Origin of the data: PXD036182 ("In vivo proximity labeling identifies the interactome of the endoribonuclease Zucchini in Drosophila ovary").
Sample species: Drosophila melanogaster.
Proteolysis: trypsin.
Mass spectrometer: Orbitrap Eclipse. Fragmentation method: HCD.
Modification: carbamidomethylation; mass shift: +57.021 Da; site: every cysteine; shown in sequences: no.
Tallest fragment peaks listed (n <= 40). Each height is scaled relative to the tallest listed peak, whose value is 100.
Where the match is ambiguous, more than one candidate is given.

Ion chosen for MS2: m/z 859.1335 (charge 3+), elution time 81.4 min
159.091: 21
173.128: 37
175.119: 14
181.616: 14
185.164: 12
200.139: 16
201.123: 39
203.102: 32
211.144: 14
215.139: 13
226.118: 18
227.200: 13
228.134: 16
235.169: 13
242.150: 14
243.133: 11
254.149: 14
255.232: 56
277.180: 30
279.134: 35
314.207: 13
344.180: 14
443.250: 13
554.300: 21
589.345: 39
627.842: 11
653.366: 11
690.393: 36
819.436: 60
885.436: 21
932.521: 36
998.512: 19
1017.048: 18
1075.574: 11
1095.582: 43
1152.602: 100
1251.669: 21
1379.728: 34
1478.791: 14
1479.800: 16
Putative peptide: TVLETPPM(ox)IVVGAVGYIETPFGLR
Chance of being right: 95%
Mods: oxidation on M8; Elemental formula: C119H191N27O34S; Intensity explained: 65%; Cleavages seen: 15 of 23; Observed mass: 2574.379 Da; Order not fixed by the main ion series: T1-V2, T5-M8, G12-A13, P20-L23
Assignments:
y1 +R: 175.119
y5: 589.345
y6 +T: 690.393
y7 +E: 819.436
y8 +I: 932.521
y9 +Y: 1095.582
y10 +G: 1152.602
y11 +V: 1251.669
y13 +GA: 1379.728
y14 +V: 1478.791
b2 +TV: 201.123
b3 +L: 314.207
b4 +E: 443.250
b8: 885.436
b9 +I: 998.512
a2: 173.128
internal LE-28: 215.139
internal VGA: 228.134
internal LE: 243.133
internal LET: 344.180
internal PPM(ox)IV: 554.300
internal PPM(ox)IVV: 653.366
y14 13C: 1479.800